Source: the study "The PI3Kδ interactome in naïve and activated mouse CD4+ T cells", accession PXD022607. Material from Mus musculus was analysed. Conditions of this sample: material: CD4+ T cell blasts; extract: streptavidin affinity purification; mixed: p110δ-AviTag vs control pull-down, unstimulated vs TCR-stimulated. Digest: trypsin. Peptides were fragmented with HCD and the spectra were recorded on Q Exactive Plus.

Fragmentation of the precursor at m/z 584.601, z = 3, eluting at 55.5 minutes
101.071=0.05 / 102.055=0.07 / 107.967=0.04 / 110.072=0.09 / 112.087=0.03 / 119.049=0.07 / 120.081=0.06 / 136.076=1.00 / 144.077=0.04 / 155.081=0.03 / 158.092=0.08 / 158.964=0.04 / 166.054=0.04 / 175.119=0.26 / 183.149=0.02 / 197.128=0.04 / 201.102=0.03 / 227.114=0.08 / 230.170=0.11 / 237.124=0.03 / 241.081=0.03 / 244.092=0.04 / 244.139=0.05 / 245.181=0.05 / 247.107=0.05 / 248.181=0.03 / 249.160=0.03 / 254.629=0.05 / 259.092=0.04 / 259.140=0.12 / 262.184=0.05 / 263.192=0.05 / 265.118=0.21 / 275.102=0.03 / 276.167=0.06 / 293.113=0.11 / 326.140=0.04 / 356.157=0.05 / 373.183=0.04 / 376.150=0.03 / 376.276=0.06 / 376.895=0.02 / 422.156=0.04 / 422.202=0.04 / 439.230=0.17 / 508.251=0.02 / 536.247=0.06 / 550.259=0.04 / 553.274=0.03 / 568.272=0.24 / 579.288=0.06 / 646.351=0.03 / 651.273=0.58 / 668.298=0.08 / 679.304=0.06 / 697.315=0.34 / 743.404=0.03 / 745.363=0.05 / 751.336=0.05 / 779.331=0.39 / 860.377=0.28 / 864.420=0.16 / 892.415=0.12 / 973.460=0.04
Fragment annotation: [(101.071, "Imm-Q"), (102.055, "Imm-E"), (112.087, "Imm-R-NH3"), (136.076, "Imm-Y"), (158.092, "y(1)-NH3"), (175.119, "y(1)"), (227.114, "b(2)-NH3"), (237.124, "internal-YT-CO"), (241.081, "internal-EE-H2O"), (244.092, "internal-DQ"), (244.139, "b(2)"), (247.107, "internal-YT-H2O"), (259.092, "internal-EE"), (259.140, "y(2)-NH3"), (265.118, "internal-YT"), (275.102, "internal-EY-H2O"), (276.167, "y(2)"), (293.113, "internal-EY"), (326.140, "b(5)++"), (356.157, "b(3)-NH3"), (373.183, "b(3)"), (422.156, "internal-YEE"), (422.202, "y(3)-NH3"), (439.230, "y(3)"), (508.251, "a(4)"), (536.247, "b(4)"), (550.259, "y(4)-H2O"), (568.272, "y(4)"), (651.273, "b(5)"), (679.304, "y(5)-H2O"), (697.315, "y(5)"), (751.336, "a(6)"), (779.331, "b(6)"), (860.377, "y(6)"), (864.420, "a(7)"), (892.415, "b(7)"), (973.460, "y(7)")]
Call: SREYDQLYEEYTR (prob. 0.99)
Modifications: none
Theoretical neutral mass: 1750.7798 Da
Matched intensity: 80%
Bonds covered: 11 of 12
Source protein: Phosphatidylinositol 3-kinase regulatory subunit beta (Pik3r2, O08908)
Protein's organism: Mus musculus